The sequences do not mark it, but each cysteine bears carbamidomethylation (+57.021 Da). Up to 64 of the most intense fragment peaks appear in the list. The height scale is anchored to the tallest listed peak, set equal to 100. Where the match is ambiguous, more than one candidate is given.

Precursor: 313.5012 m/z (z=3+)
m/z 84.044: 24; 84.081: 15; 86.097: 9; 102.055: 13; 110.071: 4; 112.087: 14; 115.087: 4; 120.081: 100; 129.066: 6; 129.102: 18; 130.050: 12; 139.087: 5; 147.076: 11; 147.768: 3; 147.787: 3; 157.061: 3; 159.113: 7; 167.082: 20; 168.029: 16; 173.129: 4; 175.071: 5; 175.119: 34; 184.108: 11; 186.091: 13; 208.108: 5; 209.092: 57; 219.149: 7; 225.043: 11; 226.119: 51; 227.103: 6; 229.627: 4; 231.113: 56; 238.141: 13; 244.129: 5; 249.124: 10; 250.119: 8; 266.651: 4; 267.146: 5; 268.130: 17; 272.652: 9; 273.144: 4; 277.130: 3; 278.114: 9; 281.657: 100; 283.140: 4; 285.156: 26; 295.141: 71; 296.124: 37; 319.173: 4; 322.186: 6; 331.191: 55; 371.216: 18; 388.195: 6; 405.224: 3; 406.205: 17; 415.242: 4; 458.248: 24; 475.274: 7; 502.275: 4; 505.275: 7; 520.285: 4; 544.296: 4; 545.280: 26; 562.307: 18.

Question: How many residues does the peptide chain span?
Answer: 7 amino acid residues.

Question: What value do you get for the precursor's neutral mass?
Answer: 937.482 Da, obtained as 3 × (m/z − 1.00728).

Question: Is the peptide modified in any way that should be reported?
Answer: Yes: deamidation on N6.

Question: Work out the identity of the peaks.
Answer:
ion	m/z
y(1)	175.119
y(4)	505.275
y(5)^2	331.191
b(2)	278.114
b(4)	562.307
b(4)^2	281.657
y(5)-H2O^2	322.186
b(4)-H2O	544.296
b(4)-NH3	545.280
b(4)-H2O^2	272.652
b(4)-NH3^2	273.144
a(2)	250.119
imm. K-NH3	84.081
imm. R-NH3	112.087

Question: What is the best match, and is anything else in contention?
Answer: NYRKSN[Deamidated]R 85%

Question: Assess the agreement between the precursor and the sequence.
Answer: theoretical_mz=313.4983; error=+9.3 ppm.

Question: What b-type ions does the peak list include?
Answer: b2 and b4.